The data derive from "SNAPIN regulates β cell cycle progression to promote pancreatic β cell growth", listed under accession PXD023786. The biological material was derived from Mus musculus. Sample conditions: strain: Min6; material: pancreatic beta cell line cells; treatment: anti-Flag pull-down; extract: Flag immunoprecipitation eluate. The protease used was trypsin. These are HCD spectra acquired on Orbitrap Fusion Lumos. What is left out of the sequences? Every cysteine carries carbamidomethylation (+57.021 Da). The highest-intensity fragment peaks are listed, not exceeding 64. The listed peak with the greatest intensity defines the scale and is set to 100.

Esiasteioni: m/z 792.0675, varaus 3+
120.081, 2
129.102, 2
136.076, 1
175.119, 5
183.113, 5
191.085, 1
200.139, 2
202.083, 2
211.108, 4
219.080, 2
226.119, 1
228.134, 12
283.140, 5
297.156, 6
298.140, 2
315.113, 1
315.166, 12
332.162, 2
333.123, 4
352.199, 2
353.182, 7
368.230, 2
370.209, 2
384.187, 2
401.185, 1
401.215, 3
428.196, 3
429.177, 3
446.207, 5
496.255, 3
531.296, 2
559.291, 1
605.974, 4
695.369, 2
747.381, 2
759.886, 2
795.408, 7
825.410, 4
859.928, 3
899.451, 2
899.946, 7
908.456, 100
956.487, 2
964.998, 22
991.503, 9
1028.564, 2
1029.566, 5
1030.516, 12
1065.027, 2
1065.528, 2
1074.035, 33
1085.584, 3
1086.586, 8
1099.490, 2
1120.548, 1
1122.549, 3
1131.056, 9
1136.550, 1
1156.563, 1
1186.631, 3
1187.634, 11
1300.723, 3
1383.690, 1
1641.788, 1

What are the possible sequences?
LNSMLPEAERLEPFSMKPER
Conf.: 0.99

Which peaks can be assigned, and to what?
175.12 = y1+, 401.22 = y3+, 747.38 = y6+, 991.50 = y8+, 496.26 = y8++, 1120.55 = y9+, 695.37 = y11++, 759.89 = y12++, 795.41 = y13++, 859.93 = y14++, 908.46 = y15++, 965.00 = y16++, 1030.52 = y17++, 1074.04 = y18++, 1131.06 = y19++, 228.13 = b2+, 315.17 = b3+, 446.21 = b4+, 559.29 = b5+, 1383.69 = b12+, 384.19 = y3-NH3+, 899.45 = y15-H2O++, 899.95 = y15-NH3++, 956.49 = y16-NH3++, 1065.03 = y18-H2O++, 1065.53 = y18-NH3++, 1122.55 = y19-NH3++, 211.11 = b2-NH3+, 297.16 = b3-H2O+, 298.14 = b3-NH3+, 428.20 = b4-H2O+, 429.18 = b4-NH3+, 200.14 = a2+, 531.30 = a5+, 191.09 = internal SM-CO, 202.08 = internal NS, 219.08 = internal SM, 315.11 = internal NSM-H2O, 332.16 = internal SML, 333.12 = internal NSM, 120.08 = Imm-F
Likely also present: GPQITGPSLEGDLGLK (2+), giving 283.14 = b3+, 1028.56 = y10+, 1085.58 = y11+, 1186.63 = y12+